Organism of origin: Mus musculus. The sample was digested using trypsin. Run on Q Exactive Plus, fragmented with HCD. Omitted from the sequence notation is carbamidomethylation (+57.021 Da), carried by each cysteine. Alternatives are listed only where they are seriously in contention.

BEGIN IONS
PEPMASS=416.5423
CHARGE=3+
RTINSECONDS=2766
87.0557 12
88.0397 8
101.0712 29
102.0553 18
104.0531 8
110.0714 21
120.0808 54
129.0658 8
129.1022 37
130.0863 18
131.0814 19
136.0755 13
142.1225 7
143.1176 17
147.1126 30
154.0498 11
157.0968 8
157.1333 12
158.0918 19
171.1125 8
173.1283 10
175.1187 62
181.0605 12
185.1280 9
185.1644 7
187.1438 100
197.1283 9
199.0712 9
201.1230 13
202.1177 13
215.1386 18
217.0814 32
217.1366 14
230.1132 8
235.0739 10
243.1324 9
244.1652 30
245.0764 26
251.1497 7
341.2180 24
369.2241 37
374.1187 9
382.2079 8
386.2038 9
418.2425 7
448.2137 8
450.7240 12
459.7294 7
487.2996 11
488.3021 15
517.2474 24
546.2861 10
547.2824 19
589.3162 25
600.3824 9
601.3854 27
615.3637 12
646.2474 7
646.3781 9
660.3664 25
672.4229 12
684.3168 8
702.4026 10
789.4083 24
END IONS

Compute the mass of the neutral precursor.
1246.605 Da, found by subtracting 1.00728 from the m/z and multiplying the difference by 3.

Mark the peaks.
imm. D at 88.04, imm. E at 102.06, y1-H2O at 129.10, y1-NH3 at 130.09, y1 at 147.11, a2 at 187.14, b2-H2O at 197.13, b2 at 215.14, int DEE at 374.12, y6-H2O²⁺ at 386.20, y3 at 418.24, y7-H2O²⁺ at 450.72, y7²⁺ at 459.73, y8²⁺ at 517.25, y4 at 547.28, y5 at 660.37, y6 at 789.41

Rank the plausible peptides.
- TIDEELERDK: firm, 99%

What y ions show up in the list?
y1, y3, y4, y5, y6, y7 and y8.